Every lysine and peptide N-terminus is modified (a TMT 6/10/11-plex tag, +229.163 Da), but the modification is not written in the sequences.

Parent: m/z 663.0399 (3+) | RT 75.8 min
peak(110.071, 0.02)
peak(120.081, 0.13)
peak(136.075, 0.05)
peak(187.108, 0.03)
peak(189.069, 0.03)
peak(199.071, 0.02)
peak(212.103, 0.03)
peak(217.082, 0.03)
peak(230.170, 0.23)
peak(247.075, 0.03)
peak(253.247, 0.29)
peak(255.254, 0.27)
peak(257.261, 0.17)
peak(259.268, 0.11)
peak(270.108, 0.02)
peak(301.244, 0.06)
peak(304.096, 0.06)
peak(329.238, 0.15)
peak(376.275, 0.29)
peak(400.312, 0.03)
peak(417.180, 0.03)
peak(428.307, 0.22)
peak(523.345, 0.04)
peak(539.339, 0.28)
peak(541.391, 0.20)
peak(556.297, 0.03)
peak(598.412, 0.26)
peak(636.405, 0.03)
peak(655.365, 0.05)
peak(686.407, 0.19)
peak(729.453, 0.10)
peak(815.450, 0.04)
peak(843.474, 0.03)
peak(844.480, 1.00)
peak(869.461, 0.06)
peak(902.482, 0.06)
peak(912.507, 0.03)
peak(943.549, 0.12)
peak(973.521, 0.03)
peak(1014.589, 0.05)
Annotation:
120.081: immonium F
136.075: immonium Y
189.069: int. GM
199.071: int. SE-H2O
217.082: int. SE
230.170: tag ion
247.075: int. MD
301.244: a1
304.096: int. GMD
329.238: b1
376.275: y1
400.312: a2
417.180: int. IGMD
428.307: b2
539.339: y2
541.391: b3
598.412: b4
686.407: y3
729.453: b5
815.450: y4
844.480: b6
902.482: y5
943.549: b7
973.521: y6
1014.589: b8
Best hit: VVIGMDVAASEFYK
Probability correct: 0.99
Formula: C86[13C]8H149N17[15N]2O25S; Precursor mass error: +3.9 ppm; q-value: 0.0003; Source protein: phosphopyruvate hydratase (KIW84_031434, A0A9D4XT24); Taxon: Pisum sativum; Precursor neutral mass: 1986.098 Da

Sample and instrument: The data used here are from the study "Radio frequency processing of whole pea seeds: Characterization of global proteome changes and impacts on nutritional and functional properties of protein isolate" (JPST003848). Source species: Lathyrus oleraceus subsp. oleraceus. Experimental condition: material: seed protein isolate. Digestion protease: trypsin. Instrument = Q Exactive.